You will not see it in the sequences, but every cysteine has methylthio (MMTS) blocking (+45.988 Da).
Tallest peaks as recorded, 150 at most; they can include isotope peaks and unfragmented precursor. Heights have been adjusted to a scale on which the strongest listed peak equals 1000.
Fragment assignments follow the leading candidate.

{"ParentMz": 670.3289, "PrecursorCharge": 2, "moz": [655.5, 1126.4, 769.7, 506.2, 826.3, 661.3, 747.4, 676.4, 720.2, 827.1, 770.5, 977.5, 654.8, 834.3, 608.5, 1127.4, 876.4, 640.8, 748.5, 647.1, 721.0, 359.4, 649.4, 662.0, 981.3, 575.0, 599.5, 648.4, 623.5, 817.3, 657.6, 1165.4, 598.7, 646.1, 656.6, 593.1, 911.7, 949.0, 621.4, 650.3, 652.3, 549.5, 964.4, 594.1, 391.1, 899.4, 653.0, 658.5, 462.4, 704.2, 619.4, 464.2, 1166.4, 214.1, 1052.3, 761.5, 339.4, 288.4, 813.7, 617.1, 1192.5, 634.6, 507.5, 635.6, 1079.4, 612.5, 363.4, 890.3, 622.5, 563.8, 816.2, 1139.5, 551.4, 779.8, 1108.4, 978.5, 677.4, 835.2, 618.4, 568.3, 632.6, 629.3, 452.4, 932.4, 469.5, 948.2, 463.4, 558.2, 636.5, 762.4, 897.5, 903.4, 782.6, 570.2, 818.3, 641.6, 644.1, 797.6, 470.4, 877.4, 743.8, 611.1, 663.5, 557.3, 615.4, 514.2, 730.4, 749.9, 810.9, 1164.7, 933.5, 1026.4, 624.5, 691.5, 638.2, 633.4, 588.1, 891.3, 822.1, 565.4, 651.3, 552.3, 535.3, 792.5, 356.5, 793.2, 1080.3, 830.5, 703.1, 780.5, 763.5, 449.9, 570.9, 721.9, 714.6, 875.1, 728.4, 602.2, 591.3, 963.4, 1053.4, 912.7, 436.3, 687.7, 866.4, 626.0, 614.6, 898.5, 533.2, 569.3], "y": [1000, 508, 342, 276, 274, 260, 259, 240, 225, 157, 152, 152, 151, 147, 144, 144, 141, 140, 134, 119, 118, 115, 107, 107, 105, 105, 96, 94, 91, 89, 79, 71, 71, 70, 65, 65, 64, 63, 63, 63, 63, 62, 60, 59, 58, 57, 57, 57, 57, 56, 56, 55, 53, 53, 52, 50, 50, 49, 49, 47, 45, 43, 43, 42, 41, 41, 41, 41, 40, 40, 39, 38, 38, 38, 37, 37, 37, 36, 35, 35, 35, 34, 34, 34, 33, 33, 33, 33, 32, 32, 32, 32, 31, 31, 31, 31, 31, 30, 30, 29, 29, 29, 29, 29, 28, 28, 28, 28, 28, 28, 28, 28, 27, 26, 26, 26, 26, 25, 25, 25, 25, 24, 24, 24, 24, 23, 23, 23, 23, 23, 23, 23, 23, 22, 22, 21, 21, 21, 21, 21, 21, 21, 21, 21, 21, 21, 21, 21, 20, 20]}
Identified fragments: y4 = 506.2, y5 = 619.4, y6 = 676.4, y7 = 747.4, y8 = 876.4, y9 = 977.5, y10 = 1126.4, b2 = 214.1, b5 = 593.1, b8 = 834.3, b9 = 981.3, b10 = 1052.3, b11 = 1165.4, y7-NH3 = 730.4, b5-H2O = 575.0, b6-NH3 = 647.1, b7-NH3 = 704.2, b8-NH3 = 817.3, b9-H2O = 963.4, precursor-H2O²⁺ = 661.3, y6 M+1 = 677.4, y7 M+1 = 748.5, b8-NH3 M+1 = 818.3, b8 M+1 = 835.2, y8 M+1 = 877.4, y9 M+1 = 978.5, b10 M+1 = 1053.4, y10 M+1 = 1127.4, b11 M+1 = 1166.4
Peptide: NVCTEAGLFAIR
Confidence: 0.99
Theoretical neutral mass: 1338.6424 Da
Precursor mass error: +0.6 ppm
Matched intensity: 32%
Bonds covered: 10 of 11
Source protein: AAA+ ATPase domain-containing protein (BEMITA_LOCUS8935, A0A9P0F6N2)
Precursor neutral mass: 1338.643 Da
Order taken from the database: N1-V2

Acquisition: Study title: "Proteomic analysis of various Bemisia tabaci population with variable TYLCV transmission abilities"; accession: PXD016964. The sample was taken from Bemisia tabaci. Conditions of this sample: material: whole adult insects; medium: cotton seedlings. Proteins were cut into peptides with trypsin. Recorded on LTQ Orbitrap Velos. Fragment tolerance: 0.5 m/z.